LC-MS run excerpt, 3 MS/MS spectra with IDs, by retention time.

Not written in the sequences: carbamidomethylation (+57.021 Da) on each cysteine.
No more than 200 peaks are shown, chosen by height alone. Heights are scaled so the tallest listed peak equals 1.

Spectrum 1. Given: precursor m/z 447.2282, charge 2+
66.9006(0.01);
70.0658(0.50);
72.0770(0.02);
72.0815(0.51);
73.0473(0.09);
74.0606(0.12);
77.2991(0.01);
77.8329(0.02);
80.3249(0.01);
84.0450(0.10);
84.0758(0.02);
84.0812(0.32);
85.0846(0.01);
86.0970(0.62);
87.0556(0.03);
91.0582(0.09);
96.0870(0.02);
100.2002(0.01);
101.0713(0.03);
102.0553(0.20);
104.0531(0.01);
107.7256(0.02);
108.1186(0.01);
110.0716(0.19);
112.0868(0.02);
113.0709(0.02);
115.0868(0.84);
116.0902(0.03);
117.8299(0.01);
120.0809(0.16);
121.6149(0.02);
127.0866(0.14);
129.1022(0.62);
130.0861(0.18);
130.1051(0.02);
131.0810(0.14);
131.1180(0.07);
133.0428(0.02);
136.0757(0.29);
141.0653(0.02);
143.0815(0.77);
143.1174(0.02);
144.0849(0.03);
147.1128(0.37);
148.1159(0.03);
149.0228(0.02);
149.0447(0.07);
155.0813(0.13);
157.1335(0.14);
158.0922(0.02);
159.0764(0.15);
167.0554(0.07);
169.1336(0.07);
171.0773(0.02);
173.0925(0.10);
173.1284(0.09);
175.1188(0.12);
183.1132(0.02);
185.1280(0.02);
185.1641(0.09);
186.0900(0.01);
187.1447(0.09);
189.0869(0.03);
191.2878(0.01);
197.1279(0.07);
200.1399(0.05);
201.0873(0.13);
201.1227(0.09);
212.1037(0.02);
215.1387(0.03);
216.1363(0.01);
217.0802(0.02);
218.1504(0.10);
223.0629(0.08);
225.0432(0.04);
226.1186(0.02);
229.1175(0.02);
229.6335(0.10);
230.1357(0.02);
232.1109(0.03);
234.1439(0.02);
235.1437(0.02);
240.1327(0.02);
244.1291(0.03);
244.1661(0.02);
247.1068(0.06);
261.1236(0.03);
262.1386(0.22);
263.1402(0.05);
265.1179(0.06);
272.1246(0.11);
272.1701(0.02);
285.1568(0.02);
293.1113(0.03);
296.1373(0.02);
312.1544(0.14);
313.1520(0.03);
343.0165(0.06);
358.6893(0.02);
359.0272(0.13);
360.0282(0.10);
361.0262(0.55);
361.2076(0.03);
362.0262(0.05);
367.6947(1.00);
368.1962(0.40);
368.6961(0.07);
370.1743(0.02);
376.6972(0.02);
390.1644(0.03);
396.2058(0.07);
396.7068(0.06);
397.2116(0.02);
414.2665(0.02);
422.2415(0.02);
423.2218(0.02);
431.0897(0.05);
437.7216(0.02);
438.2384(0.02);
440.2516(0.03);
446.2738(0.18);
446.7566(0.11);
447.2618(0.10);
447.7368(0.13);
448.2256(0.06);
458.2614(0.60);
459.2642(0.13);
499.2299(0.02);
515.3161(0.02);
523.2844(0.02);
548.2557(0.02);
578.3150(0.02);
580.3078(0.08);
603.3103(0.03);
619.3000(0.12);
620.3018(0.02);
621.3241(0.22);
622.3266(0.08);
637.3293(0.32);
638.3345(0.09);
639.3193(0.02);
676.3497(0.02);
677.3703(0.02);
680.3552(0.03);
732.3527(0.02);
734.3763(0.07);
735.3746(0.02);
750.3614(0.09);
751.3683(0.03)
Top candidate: TGPGGTGFAK isolated at M+1, high
Annotation:
y8++: 367.6947
y1-H2O+: 129.1022
imm. P: 70.0658
y8++ 13C: 368.1962
y1+: 147.1128
y7+: 637.3293
imm. K-NH3: 84.0812
y1-NH3+: 130.0861
imm. F: 120.0809
b2+: 159.0764
a2+: 131.0810
a1+: 74.0606
y2+: 218.1504
y7+ 13C: 638.3345
y2-NH3+: 201.1227
y6+: 580.3078
y8++ 13C2: 368.6961
y8+: 734.3763
y9++: 396.2058
y9++ 13C: 396.7068
y2-H2O+: 200.1399
y1+ 13C: 148.1159
b4+: 313.1520
int GPG: 212.1037
prec-H2O++: 437.7216
y1-H2O+ 13C: 130.1051
y8+ 13C: 735.3746
y8-H2O++: 358.6893
b2-H2O+: 141.0653
y9++ 13C2: 397.2116
y4+: 422.2415
a4+: 285.1568
y5+: 523.2844
b5+: 370.1743
imm. K-NH3 13C: 85.0846

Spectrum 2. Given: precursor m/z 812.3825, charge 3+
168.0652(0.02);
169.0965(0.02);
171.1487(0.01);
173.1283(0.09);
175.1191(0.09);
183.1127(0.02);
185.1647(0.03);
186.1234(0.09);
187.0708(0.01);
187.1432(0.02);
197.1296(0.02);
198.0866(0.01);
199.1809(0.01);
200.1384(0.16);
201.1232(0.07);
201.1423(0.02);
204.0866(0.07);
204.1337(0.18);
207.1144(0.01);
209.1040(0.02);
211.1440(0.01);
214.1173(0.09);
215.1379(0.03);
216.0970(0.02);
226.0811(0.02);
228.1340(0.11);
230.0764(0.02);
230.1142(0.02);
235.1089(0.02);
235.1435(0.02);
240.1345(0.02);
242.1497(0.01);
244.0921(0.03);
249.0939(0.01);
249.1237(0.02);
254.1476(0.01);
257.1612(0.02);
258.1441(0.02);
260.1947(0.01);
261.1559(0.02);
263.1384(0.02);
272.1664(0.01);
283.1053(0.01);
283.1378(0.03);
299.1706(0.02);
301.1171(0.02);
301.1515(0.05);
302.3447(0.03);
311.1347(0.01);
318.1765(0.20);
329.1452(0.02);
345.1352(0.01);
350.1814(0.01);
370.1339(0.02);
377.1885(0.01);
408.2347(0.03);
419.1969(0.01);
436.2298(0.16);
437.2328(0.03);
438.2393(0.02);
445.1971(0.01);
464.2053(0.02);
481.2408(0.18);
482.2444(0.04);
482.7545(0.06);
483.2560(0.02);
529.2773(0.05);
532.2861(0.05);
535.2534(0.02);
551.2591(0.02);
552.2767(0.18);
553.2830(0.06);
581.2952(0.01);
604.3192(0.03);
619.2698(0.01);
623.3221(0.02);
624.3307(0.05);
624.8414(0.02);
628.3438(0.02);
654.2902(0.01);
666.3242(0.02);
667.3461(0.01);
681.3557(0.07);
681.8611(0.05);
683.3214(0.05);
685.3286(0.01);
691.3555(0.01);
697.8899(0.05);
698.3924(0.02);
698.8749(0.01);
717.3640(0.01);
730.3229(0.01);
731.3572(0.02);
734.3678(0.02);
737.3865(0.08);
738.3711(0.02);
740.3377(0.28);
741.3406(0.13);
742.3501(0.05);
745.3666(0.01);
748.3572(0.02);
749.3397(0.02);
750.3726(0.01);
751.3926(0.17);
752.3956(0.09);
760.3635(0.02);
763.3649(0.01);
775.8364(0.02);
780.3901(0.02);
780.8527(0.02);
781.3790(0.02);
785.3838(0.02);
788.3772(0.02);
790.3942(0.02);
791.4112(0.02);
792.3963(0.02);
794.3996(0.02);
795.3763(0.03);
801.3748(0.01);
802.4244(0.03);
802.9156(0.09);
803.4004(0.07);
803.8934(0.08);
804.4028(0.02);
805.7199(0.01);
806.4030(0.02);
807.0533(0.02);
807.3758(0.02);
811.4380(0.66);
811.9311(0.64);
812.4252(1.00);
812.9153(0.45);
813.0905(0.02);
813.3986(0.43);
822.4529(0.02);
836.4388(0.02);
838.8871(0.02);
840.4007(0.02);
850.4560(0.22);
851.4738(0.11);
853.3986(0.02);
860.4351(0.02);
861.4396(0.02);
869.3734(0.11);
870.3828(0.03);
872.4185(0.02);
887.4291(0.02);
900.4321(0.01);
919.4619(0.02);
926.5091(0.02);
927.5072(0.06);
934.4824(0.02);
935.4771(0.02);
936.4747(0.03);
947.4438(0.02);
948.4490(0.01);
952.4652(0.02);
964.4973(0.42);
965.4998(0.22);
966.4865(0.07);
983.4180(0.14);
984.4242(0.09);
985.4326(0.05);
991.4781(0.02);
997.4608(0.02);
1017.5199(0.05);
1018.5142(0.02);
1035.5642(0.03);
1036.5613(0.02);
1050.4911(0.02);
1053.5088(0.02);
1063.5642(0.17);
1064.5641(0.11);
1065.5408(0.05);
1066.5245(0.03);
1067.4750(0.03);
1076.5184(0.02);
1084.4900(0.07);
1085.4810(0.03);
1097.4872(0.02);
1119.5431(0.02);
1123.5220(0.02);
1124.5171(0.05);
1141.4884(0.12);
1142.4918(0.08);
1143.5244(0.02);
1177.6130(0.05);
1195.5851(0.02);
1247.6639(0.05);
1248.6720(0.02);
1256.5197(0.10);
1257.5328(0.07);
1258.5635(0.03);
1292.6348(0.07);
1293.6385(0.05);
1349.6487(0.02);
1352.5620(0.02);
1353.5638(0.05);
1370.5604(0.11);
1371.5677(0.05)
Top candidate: NIAHPAFVNVNDGTNEGMAYNGK isolated at M+2, very high
Annotation:
b9+: 964.4973
y7+: 740.3377
b8+: 850.4560
b9+ 13C: 965.4998
y3+: 318.1765
y2+: 204.1337
y4+: 481.2408
y5+: 552.2767
b10+: 1063.5642
b7+: 751.3926
b4+: 436.2298
a2+: 200.1384
y9+: 983.4180
y7+ 13C: 741.3406
y11+: 1141.4884
b2+: 228.1340
b10+ 13C: 1064.5641
y13+: 1370.5604
y8+: 869.3734
y12+: 1256.5197
y2-H2O+: 186.1234
b7+ 13C: 752.3956
int VN: 214.1173
y9+ 13C: 984.4242
y11+ 13C: 1142.4918
b12+: 1292.6348
y12+ 13C: 1257.5328
y5+ 13C: 553.2830
b9++: 482.7545
y6+: 683.3214
b11+: 1177.6130
int PAFVN: 529.2773
y7+ 13C2: 742.3501
y13+ 13C: 1371.5677
b10++: 532.2861
y13-H2O+ 13C: 1353.5638
y9+ 13C2: 985.4326
b12+ 13C: 1293.6385
y3-NH3+: 301.1515
y4+ 13C: 482.2444
a4+: 408.2347
b4+ 13C: 437.2328
a10+: 1035.5642
b6+: 604.3192
y8+ 13C: 870.3828
int NE: 244.0921
a10+ 13C: 1036.5613
b16-NH3++: 838.8871
int ND: 230.0764
b9++ 13C: 483.2560
int PAFVNV: 628.3438
y5-NH3+: 535.2534
b3+: 299.1706
int AH: 209.1040
y13-H2O+: 1352.5620
b13-H2O++: 666.3242
int TN: 216.0970
a2+ 13C: 201.1423
int NE-H2O: 226.0811
b13+: 1349.6487
int AY: 235.1089
b4+ 13C2: 438.2393
int PA: 169.0965
int VND: 329.1452
b7-NH3+: 734.3678
int EG: 187.0708
int TN-H2O: 198.0866
int AY-CO: 207.1144

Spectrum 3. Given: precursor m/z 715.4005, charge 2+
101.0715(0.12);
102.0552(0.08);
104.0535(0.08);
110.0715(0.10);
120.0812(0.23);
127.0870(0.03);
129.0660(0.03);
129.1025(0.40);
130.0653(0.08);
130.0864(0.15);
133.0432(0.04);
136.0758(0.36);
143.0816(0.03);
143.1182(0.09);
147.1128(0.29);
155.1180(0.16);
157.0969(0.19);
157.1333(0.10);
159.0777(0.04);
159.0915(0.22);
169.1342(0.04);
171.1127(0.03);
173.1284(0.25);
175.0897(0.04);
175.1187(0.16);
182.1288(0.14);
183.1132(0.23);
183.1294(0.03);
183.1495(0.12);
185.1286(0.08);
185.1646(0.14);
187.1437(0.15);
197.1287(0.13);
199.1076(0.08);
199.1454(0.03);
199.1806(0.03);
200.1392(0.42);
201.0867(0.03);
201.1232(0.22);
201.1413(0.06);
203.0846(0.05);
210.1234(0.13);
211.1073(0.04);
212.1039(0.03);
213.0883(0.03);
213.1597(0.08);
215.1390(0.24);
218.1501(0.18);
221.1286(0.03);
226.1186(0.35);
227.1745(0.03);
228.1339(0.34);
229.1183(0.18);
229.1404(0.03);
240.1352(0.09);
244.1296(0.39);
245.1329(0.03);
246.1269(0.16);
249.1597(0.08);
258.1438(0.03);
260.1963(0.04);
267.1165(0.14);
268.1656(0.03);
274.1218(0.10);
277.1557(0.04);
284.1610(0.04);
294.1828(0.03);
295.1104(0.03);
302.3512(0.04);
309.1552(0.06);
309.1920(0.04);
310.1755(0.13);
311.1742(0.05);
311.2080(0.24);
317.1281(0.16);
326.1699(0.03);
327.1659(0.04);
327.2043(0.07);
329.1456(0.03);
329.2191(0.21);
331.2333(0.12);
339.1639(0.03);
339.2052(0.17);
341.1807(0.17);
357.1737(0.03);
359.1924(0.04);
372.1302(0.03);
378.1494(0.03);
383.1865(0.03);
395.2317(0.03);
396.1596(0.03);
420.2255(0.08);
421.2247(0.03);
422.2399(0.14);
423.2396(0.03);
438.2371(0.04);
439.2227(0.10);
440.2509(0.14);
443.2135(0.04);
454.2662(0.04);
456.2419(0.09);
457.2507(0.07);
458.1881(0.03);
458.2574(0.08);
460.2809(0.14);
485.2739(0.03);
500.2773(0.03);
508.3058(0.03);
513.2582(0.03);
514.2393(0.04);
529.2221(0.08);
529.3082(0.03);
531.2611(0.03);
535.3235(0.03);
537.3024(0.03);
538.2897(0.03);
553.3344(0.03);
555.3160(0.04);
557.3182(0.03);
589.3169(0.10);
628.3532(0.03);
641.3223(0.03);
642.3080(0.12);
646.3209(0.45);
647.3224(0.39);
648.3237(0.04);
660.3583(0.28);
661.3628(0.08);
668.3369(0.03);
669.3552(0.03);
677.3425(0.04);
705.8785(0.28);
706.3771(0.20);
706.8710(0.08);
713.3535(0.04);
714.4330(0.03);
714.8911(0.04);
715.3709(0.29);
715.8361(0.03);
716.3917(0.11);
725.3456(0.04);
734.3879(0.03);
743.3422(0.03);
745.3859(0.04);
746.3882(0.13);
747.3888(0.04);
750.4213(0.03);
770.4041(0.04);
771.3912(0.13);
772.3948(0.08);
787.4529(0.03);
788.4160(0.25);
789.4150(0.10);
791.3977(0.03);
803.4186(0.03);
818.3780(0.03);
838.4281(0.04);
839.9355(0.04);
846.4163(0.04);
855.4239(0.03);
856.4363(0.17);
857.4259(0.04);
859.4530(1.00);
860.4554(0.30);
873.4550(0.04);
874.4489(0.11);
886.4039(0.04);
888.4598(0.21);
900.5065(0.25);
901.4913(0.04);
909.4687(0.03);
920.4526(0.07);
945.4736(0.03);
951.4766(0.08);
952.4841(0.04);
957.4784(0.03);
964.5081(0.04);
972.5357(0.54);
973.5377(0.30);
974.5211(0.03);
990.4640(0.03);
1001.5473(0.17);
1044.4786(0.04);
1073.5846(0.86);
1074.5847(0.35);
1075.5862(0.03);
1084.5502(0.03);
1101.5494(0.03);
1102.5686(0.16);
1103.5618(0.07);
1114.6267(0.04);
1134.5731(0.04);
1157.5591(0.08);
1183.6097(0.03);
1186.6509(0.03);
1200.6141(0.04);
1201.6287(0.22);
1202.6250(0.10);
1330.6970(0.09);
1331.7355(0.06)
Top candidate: QVVEVKVPESWK isolated at M+2, very high
Annotation:
y8+: 972.5357
y5+: 646.3209
a2+: 200.1392
y1-H2O+: 129.1025
y5+ 13C: 647.3224
b2+: 228.1339
y8+ 13C: 973.5377
y1+: 147.1128
prec-NH3++: 705.8785
imm. W: 159.0915
prec-NH3++ 13C: 706.3771
y1-NH3+: 130.0864
b2-H2O+: 210.1234
y6+ 13C: 746.3882
b3-NH3+: 310.1755
a1+: 101.0715
b4-NH3+: 439.2227
b4+: 456.2419
imm. E: 102.0552
y3+: 420.2255
b3+: 327.2043
a2+ 13C: 201.1413
b3-H2O+: 309.1920
y5+ 13C2: 648.3237
b2-NH3+: 211.1073
b5+: 555.3160
int KVPE: 454.2662
y6+ 13C2: 747.3888
y6+: 745.3859
b4-H2O+: 438.2371
b5-NH3+: 538.2897
b5-H2O+: 537.3024
y4-H2O+: 531.2611
int VPE: 326.1699
y9-NH3+: 1084.5502
y3+ 13C: 421.2247

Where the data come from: Enzyme: trypsin.